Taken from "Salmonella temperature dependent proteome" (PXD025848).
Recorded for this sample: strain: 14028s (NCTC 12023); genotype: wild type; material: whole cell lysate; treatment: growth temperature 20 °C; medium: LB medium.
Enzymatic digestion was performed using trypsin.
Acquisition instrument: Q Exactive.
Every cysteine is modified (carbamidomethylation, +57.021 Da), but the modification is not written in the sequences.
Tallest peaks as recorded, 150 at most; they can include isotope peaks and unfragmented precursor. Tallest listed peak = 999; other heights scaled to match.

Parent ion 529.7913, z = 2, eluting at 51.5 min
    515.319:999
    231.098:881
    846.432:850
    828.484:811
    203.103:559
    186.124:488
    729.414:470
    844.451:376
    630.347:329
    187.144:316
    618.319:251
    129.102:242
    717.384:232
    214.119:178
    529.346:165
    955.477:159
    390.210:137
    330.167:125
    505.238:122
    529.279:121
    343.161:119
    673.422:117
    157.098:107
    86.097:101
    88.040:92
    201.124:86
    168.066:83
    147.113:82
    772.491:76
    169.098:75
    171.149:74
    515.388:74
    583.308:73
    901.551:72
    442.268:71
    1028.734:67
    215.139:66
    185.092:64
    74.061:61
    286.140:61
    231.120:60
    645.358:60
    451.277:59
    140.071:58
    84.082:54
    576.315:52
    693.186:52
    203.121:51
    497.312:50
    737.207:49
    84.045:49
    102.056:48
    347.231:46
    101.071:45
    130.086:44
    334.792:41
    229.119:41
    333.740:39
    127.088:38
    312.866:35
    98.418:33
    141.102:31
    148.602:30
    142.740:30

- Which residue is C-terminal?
  K, lysine.

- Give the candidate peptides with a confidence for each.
  TEVVDPATVK [firm]

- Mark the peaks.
  y1 147.113
y3 347.231
y5 515.319
y6 630.347
y7 729.414
y8 828.484
b2 231.098
b3 330.167
y1-H2O 129.102
y1-NH3 130.086
y5-H2O 497.312
a1 74.061
a2 203.103
PA-CO internal 141.102
PA internal 169.098
TV internal 201.124
EV internal 229.119
imm(E-H2O) 84.045
imm(K-NH3) 84.082
imm(D) 88.040
imm(E) 102.056
Another precursor seems to contribute: NVEVLDSGAR [z=2] - b2 214.119, b3 343.161, y4 390.210, y5 505.238, y6 618.319, y8 846.432